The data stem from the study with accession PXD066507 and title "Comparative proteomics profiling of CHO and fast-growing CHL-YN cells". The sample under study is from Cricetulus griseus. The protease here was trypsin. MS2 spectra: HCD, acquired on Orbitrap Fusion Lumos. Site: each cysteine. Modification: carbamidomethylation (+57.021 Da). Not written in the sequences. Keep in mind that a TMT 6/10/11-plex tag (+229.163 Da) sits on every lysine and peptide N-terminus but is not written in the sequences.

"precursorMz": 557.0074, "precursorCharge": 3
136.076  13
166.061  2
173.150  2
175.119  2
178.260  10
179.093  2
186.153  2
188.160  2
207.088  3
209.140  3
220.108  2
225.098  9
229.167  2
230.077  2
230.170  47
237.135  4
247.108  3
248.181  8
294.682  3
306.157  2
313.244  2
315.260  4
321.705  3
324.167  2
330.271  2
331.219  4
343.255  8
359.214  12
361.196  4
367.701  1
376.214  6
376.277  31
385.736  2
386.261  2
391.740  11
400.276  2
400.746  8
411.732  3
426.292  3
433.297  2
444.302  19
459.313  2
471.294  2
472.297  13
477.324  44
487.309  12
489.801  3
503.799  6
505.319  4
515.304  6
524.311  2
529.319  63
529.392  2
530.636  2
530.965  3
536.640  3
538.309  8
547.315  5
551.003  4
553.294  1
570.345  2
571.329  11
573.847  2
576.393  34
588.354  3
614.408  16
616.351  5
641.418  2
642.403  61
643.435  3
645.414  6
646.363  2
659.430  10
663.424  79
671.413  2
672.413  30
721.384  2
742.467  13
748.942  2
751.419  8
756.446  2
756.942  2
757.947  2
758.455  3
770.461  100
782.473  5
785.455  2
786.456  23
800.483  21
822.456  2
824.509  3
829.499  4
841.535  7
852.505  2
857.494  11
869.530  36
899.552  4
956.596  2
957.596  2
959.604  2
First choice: ELGIQVHSVTK, probability 0.99
Mods: only the fixed ones
Chemical formula: C69[13C]8H131N17[15N]2O21
Monoisotopic mass: 1667.9976 Da
Intensity explained: 71%
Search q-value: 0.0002
Protein: Probable ATP-dependent RNA helicase DDX27 (Ddx27, A0A8C2M796)
Protein's organism: Cricetulus griseus
Measured neutral mass: 1668.000 Da
Order not shown by the fragments: none
Fragment matches: 207.088 internal HS-H2O, 209.140 internal VH-CO, 225.098 internal HS, 230.170 intact tag, 237.135 internal VH, 306.157 internal VHS-H2O, 324.167 internal VHS, 331.219 a1, 359.214 b1, 376.277 y1, 391.740 y5-H2O++, 400.746 y5++, 444.302 a2, 459.313 y2-H2O, 472.297 b2, 477.324 y2, 503.799 b7++, 529.319 b3, 538.309 b8-H2O++, 547.315 b8++, 551.003 precursor-H2O+++, 576.393 y3, 614.408 a4, 642.403 b4, 645.414 y4-H2O, 663.424 y4, 742.467 a5, 770.461 b5, 782.473 y5-H2O, 800.483 y5, 841.535 a6, 852.505 b6-NH3, 869.530 b6, 899.552 y6